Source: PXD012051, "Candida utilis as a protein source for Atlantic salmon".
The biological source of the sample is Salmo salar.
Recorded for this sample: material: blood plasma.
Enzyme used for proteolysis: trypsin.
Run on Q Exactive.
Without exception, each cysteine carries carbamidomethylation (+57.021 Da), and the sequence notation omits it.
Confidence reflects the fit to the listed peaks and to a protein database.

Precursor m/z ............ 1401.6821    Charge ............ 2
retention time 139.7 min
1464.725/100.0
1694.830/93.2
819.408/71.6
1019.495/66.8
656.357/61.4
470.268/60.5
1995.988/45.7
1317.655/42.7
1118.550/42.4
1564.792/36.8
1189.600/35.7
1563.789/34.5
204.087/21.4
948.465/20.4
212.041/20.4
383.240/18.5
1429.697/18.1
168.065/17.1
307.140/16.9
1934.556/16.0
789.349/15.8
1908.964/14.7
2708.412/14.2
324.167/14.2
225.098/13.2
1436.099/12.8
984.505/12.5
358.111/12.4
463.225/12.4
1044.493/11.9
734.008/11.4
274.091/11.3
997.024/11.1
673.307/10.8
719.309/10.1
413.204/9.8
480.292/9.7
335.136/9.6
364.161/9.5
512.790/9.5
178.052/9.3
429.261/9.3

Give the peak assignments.
383.240 y3 +HVK
470.268 y4 +S
656.357 y5 +W
819.408 y6 +Y
948.465 y7 +E
1019.495 y8 +A
1118.550 y9 +V
1189.600 y10 +A
1317.655 y11 +Q
1464.725 y12 +F
1563.789 y13 +V
1694.830 y14 +M
1908.964 y16 +TI
1995.988 y17 +S
789.349 b9-H2O
225.098 internal SH
324.167 internal SHV
335.136 internal GGGY
1564.792 y13 M+1

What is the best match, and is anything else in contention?
  VGGGYGSTQSTIMVFQAVAEYWSHVK, probability 0.99

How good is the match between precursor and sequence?
Compared with the calculated m/z (1401.6814), the error amounts to +0.5 ppm.

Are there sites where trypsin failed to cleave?
Missed sites: 0.

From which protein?
Complement C3 (LOC106595495, A0A1S3QRL5), residues 1261 to 1286; the same sequence is also encoded elsewhere (other genes: 3).